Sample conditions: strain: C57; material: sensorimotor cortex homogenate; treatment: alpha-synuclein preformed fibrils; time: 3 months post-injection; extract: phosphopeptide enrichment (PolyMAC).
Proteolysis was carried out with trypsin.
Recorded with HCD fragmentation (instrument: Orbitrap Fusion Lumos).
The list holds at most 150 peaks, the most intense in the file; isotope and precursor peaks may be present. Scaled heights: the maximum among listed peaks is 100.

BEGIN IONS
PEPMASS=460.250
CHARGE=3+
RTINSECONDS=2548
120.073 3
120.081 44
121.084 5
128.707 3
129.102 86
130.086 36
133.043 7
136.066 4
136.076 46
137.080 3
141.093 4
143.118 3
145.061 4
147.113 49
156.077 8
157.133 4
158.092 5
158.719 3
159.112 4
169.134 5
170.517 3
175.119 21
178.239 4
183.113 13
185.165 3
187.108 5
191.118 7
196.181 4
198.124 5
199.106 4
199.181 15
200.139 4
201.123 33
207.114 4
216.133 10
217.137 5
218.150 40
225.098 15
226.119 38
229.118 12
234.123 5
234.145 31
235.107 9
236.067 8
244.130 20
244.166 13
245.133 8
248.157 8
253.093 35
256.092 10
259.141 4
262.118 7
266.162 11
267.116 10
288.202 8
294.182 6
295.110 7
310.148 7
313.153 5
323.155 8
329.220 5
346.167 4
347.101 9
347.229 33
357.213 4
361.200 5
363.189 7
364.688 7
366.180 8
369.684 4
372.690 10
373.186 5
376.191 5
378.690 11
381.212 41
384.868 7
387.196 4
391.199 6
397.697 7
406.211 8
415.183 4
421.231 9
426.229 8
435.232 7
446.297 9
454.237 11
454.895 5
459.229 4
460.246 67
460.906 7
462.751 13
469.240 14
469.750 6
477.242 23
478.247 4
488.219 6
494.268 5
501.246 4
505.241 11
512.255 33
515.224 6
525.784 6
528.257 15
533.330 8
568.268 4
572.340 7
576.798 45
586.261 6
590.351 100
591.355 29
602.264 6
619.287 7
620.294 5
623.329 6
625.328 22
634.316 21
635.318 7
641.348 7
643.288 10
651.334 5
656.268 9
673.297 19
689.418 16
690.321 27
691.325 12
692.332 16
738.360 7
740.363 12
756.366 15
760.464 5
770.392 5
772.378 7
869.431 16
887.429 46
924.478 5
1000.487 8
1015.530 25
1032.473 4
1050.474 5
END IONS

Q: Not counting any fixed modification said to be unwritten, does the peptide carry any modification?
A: No, none.

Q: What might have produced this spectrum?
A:
- DKNFNAVGSVLSK (confidence 95%)

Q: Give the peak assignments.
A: 147.113 y1 +K, 234.145 y2 +S, 347.229 y3 +L, 446.297 y4 +V, 533.330 y5 +S, 590.351 y6 +G, 689.418 y7 +V, 760.464 y8 +A, 244.130 b2 +DK, 505.241 b4 +NF, 619.287 b5 +N, 310.148 b5++, 690.321 b6 +A, 129.102 y1-H2O, 130.086 y1-NH3, 329.220 y3-H2O, 572.340 y6-H2O, 226.119 b2-H2O, 488.219 b4-NH3, 602.264 b5-NH3, 673.297 b6-NH3, 216.133 a2, 460.246 parent+++, 357.213 internal-GSVL, 120.081 imm(F), 121.084 imm(F) isotope, 245.133 b2 isotope, 591.355 y6 isotope, 620.294 b5 isotope, 691.325 b6 isotope
Probable second peptide in the scan: LDHKFDLMYAK, charge 3, m/z 460.90; its peaks: 218.150 y2, 229.118 b2, 366.180 b3, 381.212 y3, 512.255 y4, 740.363 y6, 756.366 b6, 887.429 y7, 1000.487 b8, 1015.530 y8